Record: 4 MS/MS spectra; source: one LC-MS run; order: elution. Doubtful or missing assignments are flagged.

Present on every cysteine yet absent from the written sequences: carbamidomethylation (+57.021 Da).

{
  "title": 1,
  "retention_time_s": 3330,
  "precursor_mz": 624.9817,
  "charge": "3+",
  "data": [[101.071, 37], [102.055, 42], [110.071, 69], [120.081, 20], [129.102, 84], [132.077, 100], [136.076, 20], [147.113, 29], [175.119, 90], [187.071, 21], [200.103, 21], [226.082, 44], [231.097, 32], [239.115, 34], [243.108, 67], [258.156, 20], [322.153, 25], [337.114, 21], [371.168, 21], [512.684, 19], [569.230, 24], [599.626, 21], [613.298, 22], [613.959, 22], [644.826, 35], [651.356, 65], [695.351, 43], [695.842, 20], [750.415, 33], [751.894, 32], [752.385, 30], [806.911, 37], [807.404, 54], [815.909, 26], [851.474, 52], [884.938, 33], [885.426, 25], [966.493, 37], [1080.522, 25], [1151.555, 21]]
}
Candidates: {"NQQITHANN(+0.98)TVSNFKR": "strong"}
Peak identities: 175.119 -> y1 | 651.356 -> y5 | 750.415 -> y6 | 851.474 -> y7 | 966.493 -> y8 | 1080.522 -> y9 | 644.826 -> y11++ | 695.351 -> y12++ | 751.894 -> y13++ | 815.909 -> y14++ | 243.108 -> b2 | 371.168 -> b3 | 806.911 -> y14-H2O++ | 807.404 -> y14-NH3++ | 226.082 -> b2-NH3 | 239.115 -> internal TH | 101.071 -> Imm-Q | 110.071 -> Imm-H | 120.081 -> Imm-F

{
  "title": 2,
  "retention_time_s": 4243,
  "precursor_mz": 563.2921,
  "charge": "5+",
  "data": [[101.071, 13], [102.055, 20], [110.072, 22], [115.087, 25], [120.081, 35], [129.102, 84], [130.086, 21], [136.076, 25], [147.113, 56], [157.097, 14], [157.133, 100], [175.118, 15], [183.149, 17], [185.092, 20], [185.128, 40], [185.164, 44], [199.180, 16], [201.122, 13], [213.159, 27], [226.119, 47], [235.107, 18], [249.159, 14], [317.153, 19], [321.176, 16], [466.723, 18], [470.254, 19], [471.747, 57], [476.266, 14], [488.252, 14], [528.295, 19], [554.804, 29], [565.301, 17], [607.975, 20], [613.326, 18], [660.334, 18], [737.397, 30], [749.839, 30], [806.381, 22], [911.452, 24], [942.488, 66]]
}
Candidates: {"LNKPQPQPSPLLSTHHTQEEDISSK at M+1": "weak"}
Peak identities: 147.113 -> y1 | 321.176 -> y3 | 749.839 -> y13++ | 806.381 -> y14++ | 911.452 -> y16++ | 607.975 -> y16+++ | 129.102 -> y1-H2O | 130.086 -> y1-NH3 | 101.071 -> Imm-Q | 102.055 -> Imm-E | 110.072 -> Imm-H

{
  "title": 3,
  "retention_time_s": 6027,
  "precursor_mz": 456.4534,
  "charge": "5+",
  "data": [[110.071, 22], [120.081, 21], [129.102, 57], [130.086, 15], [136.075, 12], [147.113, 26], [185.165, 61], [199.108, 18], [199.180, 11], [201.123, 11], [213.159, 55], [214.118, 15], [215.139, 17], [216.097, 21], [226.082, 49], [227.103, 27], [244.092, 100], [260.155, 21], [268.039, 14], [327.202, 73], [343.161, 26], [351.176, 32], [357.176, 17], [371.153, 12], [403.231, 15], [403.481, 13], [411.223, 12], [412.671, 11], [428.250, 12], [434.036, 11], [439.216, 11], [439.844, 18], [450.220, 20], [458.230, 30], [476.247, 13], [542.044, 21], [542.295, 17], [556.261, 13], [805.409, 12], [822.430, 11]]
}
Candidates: {"LPEITDLKDKLISAQHNQSK": "weak"}
Peak identities: 147.113 -> y1 | 476.247 -> y4 | 450.220 -> y8++ | 129.102 -> y1-H2O | 130.086 -> y1-NH3 | 458.230 -> y4-H2O | 110.071 -> Imm-H

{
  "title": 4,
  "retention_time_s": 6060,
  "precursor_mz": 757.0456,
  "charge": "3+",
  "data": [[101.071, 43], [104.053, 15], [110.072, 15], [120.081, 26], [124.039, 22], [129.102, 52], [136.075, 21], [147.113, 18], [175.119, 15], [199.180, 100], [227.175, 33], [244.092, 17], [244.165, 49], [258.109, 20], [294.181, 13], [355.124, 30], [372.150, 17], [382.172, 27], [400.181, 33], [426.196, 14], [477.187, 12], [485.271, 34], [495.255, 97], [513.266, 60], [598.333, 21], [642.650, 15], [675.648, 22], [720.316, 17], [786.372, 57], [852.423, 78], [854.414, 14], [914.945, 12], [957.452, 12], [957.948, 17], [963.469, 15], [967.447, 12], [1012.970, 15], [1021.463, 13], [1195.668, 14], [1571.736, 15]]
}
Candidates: {"LLQENVPSYEKDPGFEQFK at M+1": "strong"}
Peak identities: 147.113 -> y1 | 294.181 -> y2 | 852.423 -> y7 | 967.447 -> y8 | 1571.736 -> y13 | 786.372 -> y13++ | 957.452 -> y16++ | 227.175 -> b2 | 129.102 -> y1-H2O | 1012.970 -> y17-NH3++ | 914.945 -> b16-H2O++ | 199.180 -> a2 | 372.150 -> internal QEN | 720.316 -> internal PSYEKD | 101.071 -> Imm-Q | 120.081 -> Imm-F | 136.075 -> Imm-Y | 957.948 -> y16++ isotope

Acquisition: Source organism: Homo sapiens. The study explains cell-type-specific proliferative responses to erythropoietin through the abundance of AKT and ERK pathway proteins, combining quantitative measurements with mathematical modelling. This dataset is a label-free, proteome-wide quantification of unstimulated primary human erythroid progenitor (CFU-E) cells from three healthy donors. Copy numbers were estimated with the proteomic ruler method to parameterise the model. Sample conditions: strain: primary erythroid progenitor (CFU-E) cells; material: whole cell lysate; clinical group: healthy donor; treatment: unstimulated, growth factor deprived; method: label-free LC-MS/MS, Q Exactive. The protease used was trypsin. Fragmented by HCD.